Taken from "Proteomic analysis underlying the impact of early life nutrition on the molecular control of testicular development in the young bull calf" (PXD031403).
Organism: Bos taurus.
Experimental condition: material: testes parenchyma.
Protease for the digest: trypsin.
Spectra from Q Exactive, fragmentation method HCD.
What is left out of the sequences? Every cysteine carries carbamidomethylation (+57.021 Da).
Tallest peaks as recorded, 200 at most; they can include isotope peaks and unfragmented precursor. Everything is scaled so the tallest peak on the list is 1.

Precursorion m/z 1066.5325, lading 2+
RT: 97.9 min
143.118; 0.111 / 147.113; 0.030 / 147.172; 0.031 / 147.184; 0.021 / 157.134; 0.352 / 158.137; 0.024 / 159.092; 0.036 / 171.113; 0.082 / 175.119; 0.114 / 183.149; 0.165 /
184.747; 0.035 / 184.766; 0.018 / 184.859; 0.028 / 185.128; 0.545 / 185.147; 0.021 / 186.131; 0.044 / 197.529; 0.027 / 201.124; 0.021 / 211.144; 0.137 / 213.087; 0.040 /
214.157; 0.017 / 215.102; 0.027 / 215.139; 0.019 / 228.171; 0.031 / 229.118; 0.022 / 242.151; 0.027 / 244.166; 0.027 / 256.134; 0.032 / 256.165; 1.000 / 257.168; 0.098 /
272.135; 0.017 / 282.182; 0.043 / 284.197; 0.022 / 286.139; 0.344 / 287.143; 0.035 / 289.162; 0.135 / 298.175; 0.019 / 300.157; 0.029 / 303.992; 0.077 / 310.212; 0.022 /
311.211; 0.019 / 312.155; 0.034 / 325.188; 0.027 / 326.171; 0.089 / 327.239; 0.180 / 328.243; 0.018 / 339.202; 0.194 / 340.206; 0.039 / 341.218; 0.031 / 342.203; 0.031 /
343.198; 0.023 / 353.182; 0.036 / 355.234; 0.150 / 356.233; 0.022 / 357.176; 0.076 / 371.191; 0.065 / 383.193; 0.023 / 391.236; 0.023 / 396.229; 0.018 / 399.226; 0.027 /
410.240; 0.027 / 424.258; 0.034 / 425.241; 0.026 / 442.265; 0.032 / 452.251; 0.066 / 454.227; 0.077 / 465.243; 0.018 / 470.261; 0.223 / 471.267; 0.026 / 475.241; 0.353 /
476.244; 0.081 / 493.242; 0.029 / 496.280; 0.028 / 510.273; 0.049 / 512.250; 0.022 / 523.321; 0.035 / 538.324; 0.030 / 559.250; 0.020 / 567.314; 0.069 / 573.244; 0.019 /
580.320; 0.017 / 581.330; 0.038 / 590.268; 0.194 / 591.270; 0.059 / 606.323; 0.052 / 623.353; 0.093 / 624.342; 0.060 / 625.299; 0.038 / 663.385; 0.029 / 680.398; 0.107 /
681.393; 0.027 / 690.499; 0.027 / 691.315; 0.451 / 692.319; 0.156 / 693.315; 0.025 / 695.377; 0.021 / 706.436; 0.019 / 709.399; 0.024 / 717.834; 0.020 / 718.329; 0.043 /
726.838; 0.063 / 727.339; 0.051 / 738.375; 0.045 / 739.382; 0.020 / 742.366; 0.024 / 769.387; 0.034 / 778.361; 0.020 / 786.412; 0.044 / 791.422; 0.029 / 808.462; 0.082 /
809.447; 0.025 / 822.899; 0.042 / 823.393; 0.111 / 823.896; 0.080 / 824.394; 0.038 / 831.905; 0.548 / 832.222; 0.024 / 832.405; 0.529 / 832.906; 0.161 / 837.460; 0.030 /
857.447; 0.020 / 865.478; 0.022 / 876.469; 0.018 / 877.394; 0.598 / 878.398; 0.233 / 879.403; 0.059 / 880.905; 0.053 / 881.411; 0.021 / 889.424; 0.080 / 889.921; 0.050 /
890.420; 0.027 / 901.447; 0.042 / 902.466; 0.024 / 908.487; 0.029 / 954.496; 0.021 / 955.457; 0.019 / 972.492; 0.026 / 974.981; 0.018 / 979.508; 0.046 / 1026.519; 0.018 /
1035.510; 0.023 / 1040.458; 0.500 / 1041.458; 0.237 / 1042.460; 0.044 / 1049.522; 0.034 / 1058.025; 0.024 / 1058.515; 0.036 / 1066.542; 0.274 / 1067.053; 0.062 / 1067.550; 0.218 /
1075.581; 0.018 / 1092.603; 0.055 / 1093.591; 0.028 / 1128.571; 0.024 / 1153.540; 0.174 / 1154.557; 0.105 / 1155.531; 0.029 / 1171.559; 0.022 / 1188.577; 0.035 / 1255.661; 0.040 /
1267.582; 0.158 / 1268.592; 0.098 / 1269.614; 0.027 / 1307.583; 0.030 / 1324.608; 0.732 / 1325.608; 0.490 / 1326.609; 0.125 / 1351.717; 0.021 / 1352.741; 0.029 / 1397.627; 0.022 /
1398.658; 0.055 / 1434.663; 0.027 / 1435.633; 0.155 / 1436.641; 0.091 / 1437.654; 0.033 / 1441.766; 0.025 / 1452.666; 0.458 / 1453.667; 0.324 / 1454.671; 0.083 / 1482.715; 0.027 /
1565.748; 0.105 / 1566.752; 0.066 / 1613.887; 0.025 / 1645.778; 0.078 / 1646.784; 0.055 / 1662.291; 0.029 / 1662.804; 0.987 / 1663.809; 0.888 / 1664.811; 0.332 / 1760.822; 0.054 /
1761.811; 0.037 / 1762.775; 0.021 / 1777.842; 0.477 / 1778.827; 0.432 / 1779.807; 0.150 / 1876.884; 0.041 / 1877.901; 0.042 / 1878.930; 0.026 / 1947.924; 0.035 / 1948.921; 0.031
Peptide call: AIAVDPIQGNLYWTDWNR
Reliability: secure
PTMs: none | Monoisotopic mass: 2131.0487 Da | Error: +0.8 ppm | Bonds covered: 16 of 17 | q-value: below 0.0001 | Taxon: Bos taurus | Order not fixed by the main ion series: A1-I2
Annotation: int AV-CO at 143.12 | a2 at 157.13 | a2 13C at 158.14 | Imm-W at 159.09 | int AV at 171.11 | y1 at 175.12 | int PI-CO at 183.15 | b2 at 185.13 | b2 13C at 186.13 | int PI at 211.14 | int DP at 213.09 | int IQ-CO at 214.16 | int VD at 215.10 | a3 at 228.17 | int IQ at 242.15 | b3 at 256.17 | b3 13C at 257.17 | y2-NH3 at 272.14 | int IAV at 284.20 | int AVD at 286.14 | int AVD 13C at 287.14 | y2 at 289.16 | int VDP at 312.16 | int DPI at 326.17 | a4 at 327.24 | a4 13C at 328.24 | int PIQ at 339.20 | int PIQ 13C at 340.21 | b4 at 355.23 | int AVDP at 383.19 | int IAVD at 399.23 | int VDPI at 425.24 | a5 at 442.27 | b5-H2O at 452.25 | int DPIQ at 454.23 | b5 at 470.26 | b5 13C at 471.27 | y3 at 475.24 | y3 13C at 476.24 | b6 at 567.31 | y4-NH3 at 573.24 | y4 at 590.27 | y4 13C at 591.27 | int PIQGNL at 623.35 | b7 at 680.40 | y5 at 691.32 | y5 13C at 692.32 | y11-H2O(2+) at 717.83 | y11-NH3(2+) at 718.33 | y11(2+) at 726.84 | y11(2+) 13C at 727.34 | b8 at 808.46 | y13-H2O(2+) at 822.90 | y13-NH3(2+) at 823.39 | y13-NH3(2+) 13C at 823.90 | y13-NH3(2+) 13C2 at 824.39 | y13(2+) at 831.91 | y13(2+) 13C at 832.41 | y13(2+) 13C2 at 832.91 | b9 at 865.48 | y6 at 877.39 | y6 13C at 878.40 | y6 13C2 at 879.40 | y14-NH3(2+) at 880.91 | y14-NH3(2+) 13C at 881.41 | y14(2+) at 889.42 | y14(2+) 13C at 889.92 | y14(2+) 13C2 at 890.42 | y7 at 1040.46 | y7 13C at 1041.46 | y7 13C2 at 1042.46 | p-NH3(2+) at 1058.03 | b11-NH3 at 1075.58 | b11 at 1092.60 | y8 at 1153.54 | b12 at 1255.66 | y9 at 1267.58 | y9 13C at 1268.59 | y10-NH3 at 1307.58 | y10 at 1324.61 | y10 13C at 1325.61 | y10 13C2 at 1326.61 | y11-H2O at 1434.66 | y11-NH3 at 1435.63 | y11-NH3 13C at 1436.64 | y11-NH3 13C2 at 1437.65 | y11 at 1452.67 | y11 13C at 1453.67 | y11 13C2 at 1454.67 | y12 at 1565.75 | y12 13C at 1566.75 | y13-NH3 at 1645.78 | y13-NH3 13C at 1646.78 | y13 at 1662.80 | y13 13C at 1663.81 | y13 13C2 at 1664.81 | y14 at 1777.84 | y15 at 1876.88 | y15 13C at 1877.90 | y16 at 1947.92 | y16 13C at 1948.92